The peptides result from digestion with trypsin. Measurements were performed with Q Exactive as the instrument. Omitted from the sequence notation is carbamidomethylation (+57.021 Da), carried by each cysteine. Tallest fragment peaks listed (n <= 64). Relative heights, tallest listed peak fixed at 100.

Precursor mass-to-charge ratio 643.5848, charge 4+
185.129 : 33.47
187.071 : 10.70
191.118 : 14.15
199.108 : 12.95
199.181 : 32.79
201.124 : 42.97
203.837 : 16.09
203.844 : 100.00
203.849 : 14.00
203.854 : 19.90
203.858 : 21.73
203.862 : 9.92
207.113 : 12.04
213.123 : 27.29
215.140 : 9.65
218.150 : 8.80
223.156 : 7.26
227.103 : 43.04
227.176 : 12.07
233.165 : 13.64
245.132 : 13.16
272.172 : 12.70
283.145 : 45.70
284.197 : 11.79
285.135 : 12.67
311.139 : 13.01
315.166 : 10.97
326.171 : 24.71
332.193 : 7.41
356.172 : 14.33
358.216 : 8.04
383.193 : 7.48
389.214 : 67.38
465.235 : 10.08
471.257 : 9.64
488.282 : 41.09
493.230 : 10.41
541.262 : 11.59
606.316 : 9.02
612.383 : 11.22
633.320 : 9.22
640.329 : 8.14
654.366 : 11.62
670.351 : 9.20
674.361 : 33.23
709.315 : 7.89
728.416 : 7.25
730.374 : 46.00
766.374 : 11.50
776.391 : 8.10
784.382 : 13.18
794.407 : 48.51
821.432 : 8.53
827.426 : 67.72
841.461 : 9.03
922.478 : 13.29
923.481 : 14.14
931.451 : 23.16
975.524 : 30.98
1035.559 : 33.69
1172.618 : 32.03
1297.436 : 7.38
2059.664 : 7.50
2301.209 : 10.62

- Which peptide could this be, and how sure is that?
  GEKPEVGSFIAFHHITFWVGNAK, 99%

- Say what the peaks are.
  218.150 → y2
332.193 → y3
389.214 → y4
488.282 → y5
674.361 → y6
821.432 → y7
922.478 → y8
1035.559 → y9
1172.618 → y10
187.071 → b2
315.166 → b3
541.262 → b5
640.329 → b6
784.382 → b8
931.451 → b9
633.320 → b17^3
201.124 → y2-17
471.257 → y5-17
766.374 → b8-18
326.171 → int. PEV
356.172 → int. AFH
383.193 → int. PEVG
493.230 → int. AFHH
923.481 → y8 iso1